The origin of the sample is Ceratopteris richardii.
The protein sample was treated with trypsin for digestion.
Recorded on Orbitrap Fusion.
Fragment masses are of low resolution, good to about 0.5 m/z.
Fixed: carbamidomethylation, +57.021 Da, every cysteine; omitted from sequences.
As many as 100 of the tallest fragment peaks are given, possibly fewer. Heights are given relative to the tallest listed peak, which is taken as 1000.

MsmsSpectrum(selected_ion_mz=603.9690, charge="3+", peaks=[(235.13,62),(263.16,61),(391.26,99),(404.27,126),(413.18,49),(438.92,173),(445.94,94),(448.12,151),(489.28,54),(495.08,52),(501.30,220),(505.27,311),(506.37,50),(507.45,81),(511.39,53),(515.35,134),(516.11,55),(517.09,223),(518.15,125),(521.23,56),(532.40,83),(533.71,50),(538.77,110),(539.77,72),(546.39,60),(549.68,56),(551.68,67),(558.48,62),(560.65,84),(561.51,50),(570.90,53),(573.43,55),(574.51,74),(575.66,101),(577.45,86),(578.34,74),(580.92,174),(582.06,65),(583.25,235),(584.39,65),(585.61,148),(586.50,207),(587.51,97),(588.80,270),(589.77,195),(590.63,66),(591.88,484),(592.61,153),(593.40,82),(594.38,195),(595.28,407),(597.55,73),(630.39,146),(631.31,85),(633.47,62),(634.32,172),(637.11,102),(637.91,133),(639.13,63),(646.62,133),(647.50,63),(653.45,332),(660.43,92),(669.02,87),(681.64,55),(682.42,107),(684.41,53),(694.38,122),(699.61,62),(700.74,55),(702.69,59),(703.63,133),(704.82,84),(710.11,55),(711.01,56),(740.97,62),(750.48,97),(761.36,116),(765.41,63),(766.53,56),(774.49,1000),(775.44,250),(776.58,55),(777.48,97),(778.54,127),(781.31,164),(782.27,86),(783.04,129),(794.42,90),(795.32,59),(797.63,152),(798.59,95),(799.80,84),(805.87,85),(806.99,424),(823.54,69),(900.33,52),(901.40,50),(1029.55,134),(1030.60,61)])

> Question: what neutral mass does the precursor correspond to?
The m/z less the proton mass (1.00728), all multiplied by 3, is 1808.885 Da.

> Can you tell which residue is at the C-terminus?
R, that is, arginine.

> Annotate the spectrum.
m/z 391.26: y3 +TDR
m/z 448.12: y4 +G
m/z 505.27: y5 +G
m/z 634.32: y6 +E
m/z 781.31: y7 +F
m/z 637.11: y12^2
m/z 774.49: y14^2 +FQ
m/z 263.16: b2 +YV
m/z 1029.55: b9
m/z 515.35: b9^2
m/z 588.80: b10^2 +F
m/z 653.45: b11^2 +E
m/z 761.36: b14^2 +GGT
m/z 521.23: b4-17
m/z 235.13: a2
m/z 782.27: y7 M+1
m/z 1030.60: b9 M+1

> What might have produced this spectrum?
YVFQAVHALFEGGTDR
Posterior probability: 99%

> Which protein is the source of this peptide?
CobW C-terminal domain-containing protein (KP509_38G055600, A0A8T2Q4D5), residues 422 to 437.